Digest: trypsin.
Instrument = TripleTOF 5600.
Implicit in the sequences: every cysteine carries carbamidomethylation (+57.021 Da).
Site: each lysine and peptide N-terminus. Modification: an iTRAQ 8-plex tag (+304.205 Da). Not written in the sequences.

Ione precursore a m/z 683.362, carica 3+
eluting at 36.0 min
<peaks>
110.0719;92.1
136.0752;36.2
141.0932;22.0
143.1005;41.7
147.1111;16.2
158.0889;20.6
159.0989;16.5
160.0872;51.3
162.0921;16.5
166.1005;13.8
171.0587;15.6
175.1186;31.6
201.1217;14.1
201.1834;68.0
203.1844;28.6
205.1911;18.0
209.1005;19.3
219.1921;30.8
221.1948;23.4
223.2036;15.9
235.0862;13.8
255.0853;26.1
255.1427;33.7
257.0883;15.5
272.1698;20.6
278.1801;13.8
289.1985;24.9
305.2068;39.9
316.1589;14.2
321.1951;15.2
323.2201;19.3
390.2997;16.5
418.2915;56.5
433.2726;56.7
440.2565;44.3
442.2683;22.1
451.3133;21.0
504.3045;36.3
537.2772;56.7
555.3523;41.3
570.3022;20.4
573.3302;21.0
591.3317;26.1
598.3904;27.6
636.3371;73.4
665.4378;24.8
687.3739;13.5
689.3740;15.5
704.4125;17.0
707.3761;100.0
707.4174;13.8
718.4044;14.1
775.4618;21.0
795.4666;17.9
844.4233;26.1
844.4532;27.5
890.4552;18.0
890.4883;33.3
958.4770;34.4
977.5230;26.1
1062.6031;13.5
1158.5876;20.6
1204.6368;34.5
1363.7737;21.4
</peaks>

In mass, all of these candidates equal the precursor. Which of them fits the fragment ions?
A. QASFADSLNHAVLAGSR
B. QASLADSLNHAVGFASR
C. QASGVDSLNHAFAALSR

(B)
Match counts for b and y ions: 5 for A, 15 for B and 4 for C.

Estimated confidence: secure, 99%
Labelled peaks: 175.1186 [y1]; 537.2772 [y5]; 636.3371 [y6]; 707.3761 [y7]; 844.4532 [y8]; 958.4770 [y9]; 1158.5876 [y11]; 433.2726 [b1]; 504.3045 [b2]; 591.3317 [b3]; 704.4125 [b4]; 775.4618 [b5]; 890.4883 [b6]; 977.5230 [b7]; 1204.6368 [b9]; 158.0889 [y1-NH3]; 316.1589 [y3-NH3]; 689.3740 [y7-H2O]; 573.3302 [b3-H2O]; 201.1217 [int(SL)]; 209.1005 [int(HA)]; 110.0719 [H immonium]